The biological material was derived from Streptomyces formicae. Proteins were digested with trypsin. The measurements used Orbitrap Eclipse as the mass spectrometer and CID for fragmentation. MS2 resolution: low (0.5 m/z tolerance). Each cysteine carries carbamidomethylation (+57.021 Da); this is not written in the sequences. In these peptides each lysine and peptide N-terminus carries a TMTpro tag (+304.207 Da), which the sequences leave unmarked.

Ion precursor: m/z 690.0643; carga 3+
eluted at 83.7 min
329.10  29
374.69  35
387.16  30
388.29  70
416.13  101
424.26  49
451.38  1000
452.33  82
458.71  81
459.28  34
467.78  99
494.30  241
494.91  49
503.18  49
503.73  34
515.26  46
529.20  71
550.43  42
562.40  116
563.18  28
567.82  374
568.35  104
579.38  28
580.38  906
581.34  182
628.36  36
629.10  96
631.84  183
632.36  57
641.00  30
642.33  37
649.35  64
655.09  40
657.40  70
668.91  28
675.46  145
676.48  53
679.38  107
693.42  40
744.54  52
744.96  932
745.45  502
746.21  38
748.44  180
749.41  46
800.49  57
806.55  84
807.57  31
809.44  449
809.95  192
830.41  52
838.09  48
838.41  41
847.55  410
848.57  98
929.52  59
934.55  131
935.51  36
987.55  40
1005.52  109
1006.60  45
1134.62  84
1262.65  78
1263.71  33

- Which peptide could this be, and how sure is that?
  SEGAVVSAEQLLEK, secure, 99%

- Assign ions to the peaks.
  - y1, 451.38
- y1 isotope, 452.33
- b7++ or y5++, 467.78
- b8-H2O++, 494.30
- a3, 550.43
- y2-H2O, 562.40
- y7++ or b9++, 567.82
- y2, 580.38
- y2 isotope, 581.34
- b10++, 631.84
- b4, 649.35
- y3-H2O, 675.46
- b11-H2O++, 679.38
- y3, 693.42
- b12++, 744.96
- b5, 748.44
- b5 isotope, 749.41
- b13-H2O++, 800.49
- y4, 806.55
- y4 isotope, 807.57
- b13++, 809.44
- b6, 847.55
- b6 isotope, 848.57
- b7 or y5, 934.55
- b8-H2O, 987.55
- b8, 1005.52
- b8 isotope, 1006.60
- b9 or y7, 1134.62
- b10, 1262.65
- b10 isotope, 1263.71

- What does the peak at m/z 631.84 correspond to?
  m/z 631.84 corresponds to b10++, i.e. the first 10 residues (SEGAVVSAEQ), charge 2+.

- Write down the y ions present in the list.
  y1, y2, y3 and y4.

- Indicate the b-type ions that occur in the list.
  b4, b5, b6, b8, b10, b12 and b13.

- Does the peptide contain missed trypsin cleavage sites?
  The peptide contains none.